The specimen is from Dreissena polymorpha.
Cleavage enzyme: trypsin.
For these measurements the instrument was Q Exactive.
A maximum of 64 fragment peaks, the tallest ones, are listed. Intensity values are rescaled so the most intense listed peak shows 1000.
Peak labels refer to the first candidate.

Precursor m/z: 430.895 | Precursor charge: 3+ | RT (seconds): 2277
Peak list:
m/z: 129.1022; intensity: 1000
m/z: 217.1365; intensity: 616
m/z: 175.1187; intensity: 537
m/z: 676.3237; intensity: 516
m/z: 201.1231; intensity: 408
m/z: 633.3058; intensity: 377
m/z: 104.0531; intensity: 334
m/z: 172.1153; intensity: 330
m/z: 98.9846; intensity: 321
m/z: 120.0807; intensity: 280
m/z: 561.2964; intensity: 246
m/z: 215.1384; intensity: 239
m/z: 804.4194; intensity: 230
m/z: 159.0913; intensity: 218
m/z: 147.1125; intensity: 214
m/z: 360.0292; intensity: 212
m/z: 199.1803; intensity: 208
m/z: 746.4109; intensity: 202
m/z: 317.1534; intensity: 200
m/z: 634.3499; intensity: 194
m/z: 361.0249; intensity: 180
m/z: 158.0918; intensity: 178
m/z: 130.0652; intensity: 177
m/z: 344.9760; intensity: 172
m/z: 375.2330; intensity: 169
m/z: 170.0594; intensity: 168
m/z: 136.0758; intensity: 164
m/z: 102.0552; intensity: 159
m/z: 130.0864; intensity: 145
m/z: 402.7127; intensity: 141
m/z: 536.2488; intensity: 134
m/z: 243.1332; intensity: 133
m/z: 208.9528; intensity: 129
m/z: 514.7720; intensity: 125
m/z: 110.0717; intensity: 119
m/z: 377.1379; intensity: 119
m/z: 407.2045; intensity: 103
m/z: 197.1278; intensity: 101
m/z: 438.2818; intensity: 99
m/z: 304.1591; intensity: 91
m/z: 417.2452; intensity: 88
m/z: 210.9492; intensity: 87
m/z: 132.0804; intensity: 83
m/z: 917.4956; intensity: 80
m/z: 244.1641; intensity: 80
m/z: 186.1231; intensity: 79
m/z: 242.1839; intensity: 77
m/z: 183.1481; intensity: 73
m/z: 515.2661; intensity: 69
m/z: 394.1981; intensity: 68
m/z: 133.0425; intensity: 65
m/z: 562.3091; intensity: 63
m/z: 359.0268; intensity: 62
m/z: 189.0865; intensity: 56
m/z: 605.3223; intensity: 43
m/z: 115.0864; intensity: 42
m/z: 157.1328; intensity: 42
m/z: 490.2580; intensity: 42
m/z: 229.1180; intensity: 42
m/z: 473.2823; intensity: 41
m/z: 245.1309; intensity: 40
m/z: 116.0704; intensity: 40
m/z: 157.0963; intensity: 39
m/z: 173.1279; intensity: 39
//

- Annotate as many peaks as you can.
  175.1187 [y1 +R], 375.2330 [y3 +TV], 490.2580 [y4 +D], 561.2964 [y5 +A], 676.3237 [y6 +D], 804.4194 [y7 +K], 402.7127 [y7^2+], 917.4956 [y8 +I], 245.1309 [b2 +MI], 158.0918 [y1-17], 394.1981 [y7-17^2+], 514.7720 [y9-18^2+], 515.2661 [y9-17^2+], 217.1365 [a2], 102.0552 [E immonium], 104.0531 [M immonium]

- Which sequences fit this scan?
  MIEIKDADTVR - very high, 99%

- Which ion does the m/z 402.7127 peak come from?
  m/z 402.7127 is identified as y7^2+, representing the last 7 residues (KDADTVR), charge 2+.